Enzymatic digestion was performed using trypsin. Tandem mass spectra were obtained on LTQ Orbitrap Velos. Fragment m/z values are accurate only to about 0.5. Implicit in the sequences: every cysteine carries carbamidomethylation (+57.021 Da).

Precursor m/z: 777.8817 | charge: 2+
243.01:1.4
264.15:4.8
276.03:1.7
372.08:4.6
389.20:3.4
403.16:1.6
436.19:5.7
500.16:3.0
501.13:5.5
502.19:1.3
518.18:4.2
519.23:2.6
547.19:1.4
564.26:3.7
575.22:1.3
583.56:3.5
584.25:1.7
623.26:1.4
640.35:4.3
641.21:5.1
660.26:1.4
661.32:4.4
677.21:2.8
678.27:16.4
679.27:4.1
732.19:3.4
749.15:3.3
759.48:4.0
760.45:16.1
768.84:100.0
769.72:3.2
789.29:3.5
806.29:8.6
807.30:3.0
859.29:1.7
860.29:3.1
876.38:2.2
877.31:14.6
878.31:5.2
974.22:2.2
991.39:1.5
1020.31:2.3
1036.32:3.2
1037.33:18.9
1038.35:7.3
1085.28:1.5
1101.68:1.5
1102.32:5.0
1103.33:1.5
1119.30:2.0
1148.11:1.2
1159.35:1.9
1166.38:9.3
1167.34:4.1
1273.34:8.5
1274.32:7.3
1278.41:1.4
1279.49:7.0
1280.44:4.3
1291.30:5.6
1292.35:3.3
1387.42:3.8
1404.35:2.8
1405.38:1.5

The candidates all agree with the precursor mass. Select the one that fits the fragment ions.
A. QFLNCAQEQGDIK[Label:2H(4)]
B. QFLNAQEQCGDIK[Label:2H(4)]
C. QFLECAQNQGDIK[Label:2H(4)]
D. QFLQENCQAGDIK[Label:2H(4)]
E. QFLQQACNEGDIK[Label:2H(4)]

It's C: QFLECAQNQGDIK[Label:2H(4)]. Ion types: b and y; matched: 13 for A, 11 for B, 20 for C, 13 for D and 14 for E.

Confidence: 99%
Matched peaks:
264.15  y2
436.19  y4
564.26  y5
806.29  y7
1037.33  y9
1166.38  y10
1279.49  y11
640.35  y11^2
276.03  b2
389.20  b3
518.18  b4
749.15  b6
991.39  b8
1291.30  b11
789.29  y7-17
1020.31  y9-17
372.08  b3-17
500.16  b4-18
501.13  b4-17
732.19  b6-17
974.22  b8-17
1102.32  b9-17
1159.35  b10-17
1273.34  b11-18
1387.42  b12-17
678.27  y6 or b5
877.31  y8 or b7
768.84  precursor-18^2
502.19  b4-17 M+1
807.30  y7 M+1
1038.35  y9 M+1
1103.33  b9-17 M+1
1167.34  y10 M+1
1280.44  y11 M+1
1292.35  b11 M+1